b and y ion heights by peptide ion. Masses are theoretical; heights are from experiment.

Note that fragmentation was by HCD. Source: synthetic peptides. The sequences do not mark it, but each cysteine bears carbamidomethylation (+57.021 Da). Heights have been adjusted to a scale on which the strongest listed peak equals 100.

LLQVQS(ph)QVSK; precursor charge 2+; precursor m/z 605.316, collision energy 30
147.11	23	y1
227.18	78	b2
355.23	100	b3
454.30	17	b4
492.23	15	y8++
548.77	7	y9++
582.36	5	b5
628.27	56	y5
756.33	13	y6
855.40	87	y7
983.46	28	y8
1096.54	12	y9

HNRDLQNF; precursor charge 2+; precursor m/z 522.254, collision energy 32
166.09	21	y1
252.11	9	b2
262.12	23	b4++
280.13	16	y2
318.66	12	b5++
382.69	100	b6++
439.71	68	b7++
523.24	27	b4
636.32	24	b5
764.38	48	b6
792.40	13	y6
878.42	16	b7
906.44	61	y7

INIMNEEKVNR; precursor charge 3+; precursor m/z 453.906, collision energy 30
175.12	9	y1
228.13	66	b2
258.67	1	y4++
289.16	17	y2
323.19	2	y5++
341.22	3	b3
387.71	3	y6++
388.23	25	y3
444.73	42	y7++
510.25	100	y8++
516.33	21	y4
566.79	73	y9++
623.81	66	y10++
645.37	32	y5
774.41	26	y6
888.45	68	y7
1019.49	58	y8

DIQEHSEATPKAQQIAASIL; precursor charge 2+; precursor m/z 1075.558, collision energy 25
229.12	4	b2
357.18	6	b3
474.29	6	y5
587.38	7	y6
623.28	21	b5
710.31	15	b6
832.95	7	y16++
838.92	30	b15++
839.35	25	b7
874.43	42	b16++
897.47	6	y17++
909.95	78	b17++
910.39	54	b8
953.47	100	b18++
961.50	6	y18++
1010.01	94	b19++
1011.44	97	b9
1018.04	12	y19++
1139.68	33	y11
1240.73	10	y12
1307.62	6	b12

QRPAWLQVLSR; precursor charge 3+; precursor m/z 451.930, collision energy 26
175.12	6	y1
188.12	2	y3++
237.66	5	y4++
262.15	17	y2
285.17	6	b2
301.68	6	y5++
320.17	19	b5++
358.23	4	y6++
375.24	58	y3
376.71	23	b6++
440.74	21	b7++
453.26	18	b4
474.30	91	y4
490.28	7	b8++
535.31	2	y9++
602.36	97	y5
639.34	100	b5
715.45	22	y6
752.42	37	b6
880.48	17	b7
979.55	2	b8

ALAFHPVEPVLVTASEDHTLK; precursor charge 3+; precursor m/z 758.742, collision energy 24
147.11	15	y1
185.13	6	b2
256.17	5	b3
415.21	6	y7++
450.72	6	y8++
481.76	31	b9++
501.25	42	y9++
531.29	31	b10++
540.29	35	b5
550.78	23	y10++
587.83	60	b11++
607.32	21	y11++
613.33	5	y5
637.37	24	b12++
687.89	19	b13++
705.39	6	y13++
742.37	15	y6
829.41	60	y7
865.46	23	b8
867.97	87	y16++
900.44	56	y8
936.50	19	y17++
957.49	5	b18++
1001.49	100	y9
1008.02	11	b19++
1061.58	79	b10
1064.56	6	b20++
1100.56	40	y10
1174.66	61	b11
1213.64	16	y11
1273.73	18	b12